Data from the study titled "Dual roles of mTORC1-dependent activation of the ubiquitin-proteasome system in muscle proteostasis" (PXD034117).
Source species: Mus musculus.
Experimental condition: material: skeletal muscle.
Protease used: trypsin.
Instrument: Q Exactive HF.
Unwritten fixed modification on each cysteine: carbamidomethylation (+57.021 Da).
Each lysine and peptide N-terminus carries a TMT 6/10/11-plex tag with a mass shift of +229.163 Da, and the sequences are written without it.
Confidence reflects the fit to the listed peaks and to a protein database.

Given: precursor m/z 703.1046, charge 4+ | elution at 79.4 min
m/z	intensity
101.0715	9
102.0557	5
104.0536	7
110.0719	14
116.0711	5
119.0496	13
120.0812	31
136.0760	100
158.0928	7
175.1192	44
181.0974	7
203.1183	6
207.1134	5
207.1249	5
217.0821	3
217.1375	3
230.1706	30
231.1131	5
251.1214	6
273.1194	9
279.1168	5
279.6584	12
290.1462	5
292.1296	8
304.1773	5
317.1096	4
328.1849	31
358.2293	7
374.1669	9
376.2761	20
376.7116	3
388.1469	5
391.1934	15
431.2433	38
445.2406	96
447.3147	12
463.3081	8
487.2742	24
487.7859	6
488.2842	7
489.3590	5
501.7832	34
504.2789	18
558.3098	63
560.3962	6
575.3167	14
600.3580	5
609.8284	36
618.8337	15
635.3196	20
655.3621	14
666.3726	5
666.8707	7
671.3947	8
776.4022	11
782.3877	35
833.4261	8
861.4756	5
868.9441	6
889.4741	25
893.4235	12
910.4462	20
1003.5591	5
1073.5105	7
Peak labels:
- 101.0715: imm Q
- 102.0557: imm E
- 104.0536: imm M
- 110.0719: imm H
- 120.0812: imm F
- 136.0760: imm Y
- 158.0928: y1-NH3
- 175.1192: y1
- 217.0821: int. TD
- 230.1706: cleaved tag
- 251.1214: int. FM-CO
- 273.1194: y2-NH3
- 279.1168: int. FM
- 290.1462: y2
- 292.1296: int. YQ
- 317.1096: int. SDN
- 358.2293: b1
- 374.1669: y3-NH3
- 388.1469: int. SDNA
- 391.1934: y3
- 445.2406: b6²⁺
- 487.2742: b2
- 501.7832: b7²⁺
- 504.2789: y4
- 558.3098: b3
- 575.3167: b8²⁺
- 609.8284: b9-H2O²⁺
- 618.8337: b9²⁺
- 635.3196: y5
- 655.3621: b4
- 666.3726: b10-H2O²⁺
- 666.8707: b10-H2O²⁺ M+1
- 776.4022: b12²⁺
- 782.3877: y6
- 833.4261: b13²⁺
- 861.4756: a6
- 868.9441: b14²⁺
- 889.4741: b6
- 893.4235: y7-NH3
- 910.4462: y7
- 1073.5105: y8
Best candidate: QEAPPHIFSISDNAYQFMLTDR
Posterior probability: 99%
Monoisotopic mass: 2808.3744 Da
Intensity explained: 78%
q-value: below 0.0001
Measured neutral mass: 2808.389 Da